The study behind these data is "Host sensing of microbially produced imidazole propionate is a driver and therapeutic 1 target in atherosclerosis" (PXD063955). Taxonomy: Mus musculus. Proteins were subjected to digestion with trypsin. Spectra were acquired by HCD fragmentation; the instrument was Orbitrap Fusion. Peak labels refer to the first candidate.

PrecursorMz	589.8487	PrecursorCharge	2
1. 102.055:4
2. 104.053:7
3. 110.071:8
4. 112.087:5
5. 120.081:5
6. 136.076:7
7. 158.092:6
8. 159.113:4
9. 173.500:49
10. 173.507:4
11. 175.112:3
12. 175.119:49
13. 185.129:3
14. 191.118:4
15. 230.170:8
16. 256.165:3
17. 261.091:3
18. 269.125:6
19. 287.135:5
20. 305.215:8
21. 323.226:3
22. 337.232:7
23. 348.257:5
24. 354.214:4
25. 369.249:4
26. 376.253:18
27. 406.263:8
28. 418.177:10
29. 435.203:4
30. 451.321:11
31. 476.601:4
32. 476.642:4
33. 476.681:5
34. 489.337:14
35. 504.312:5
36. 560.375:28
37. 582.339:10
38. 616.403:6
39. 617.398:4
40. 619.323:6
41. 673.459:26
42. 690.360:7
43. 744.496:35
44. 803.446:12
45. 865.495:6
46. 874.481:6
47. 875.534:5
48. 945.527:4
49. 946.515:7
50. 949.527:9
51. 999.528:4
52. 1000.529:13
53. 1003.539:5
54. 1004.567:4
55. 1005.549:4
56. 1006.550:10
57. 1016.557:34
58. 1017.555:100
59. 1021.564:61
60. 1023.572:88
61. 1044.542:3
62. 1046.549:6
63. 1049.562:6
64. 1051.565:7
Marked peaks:
| m/z | ion |
|---|---|
| 175.119 | y1 +R |
| 435.203 | y3 +ME |
| 619.323 | y5 +LA |
| 690.360 | y6 +A |
| 803.446 | y7 +L |
| 376.253 | b1 +[+304.2071]-A |
| 489.337 | b2 +L |
| 560.375 | b3 +A |
| 673.459 | b4 +L |
| 744.496 | b5 +A |
| 875.534 | b6 +M |
| 158.092 | y1-NH3 |
| 287.135 | y2-NH3 |
| 418.177 | y3-NH3 |
| 348.257 | a1 |
| 256.165 | int(ALA) |
| 369.249 | int(LALA) |
| 102.055 | imm. E |
| 104.053 | imm. M |
| 112.087 | imm. R-NH3 |
| 305.215 | cleaved tag |
Proposed sequence: [+304.2071]-ALALAMER
Chance of being right: 99%
Molecular formula: C45[13C]7H92N12[15N]2O14S
Monoisotopic mass: 1177.6814 Da
Mass error: +1.3 ppm
Intensity explained: 32%
Bonds covered: 7 of 7
From protein: Proteasome subunit beta type-6 (Psmb6, Q60692)
Protein's organism: Mus musculus
Cleavage: one end was not made by the enzyme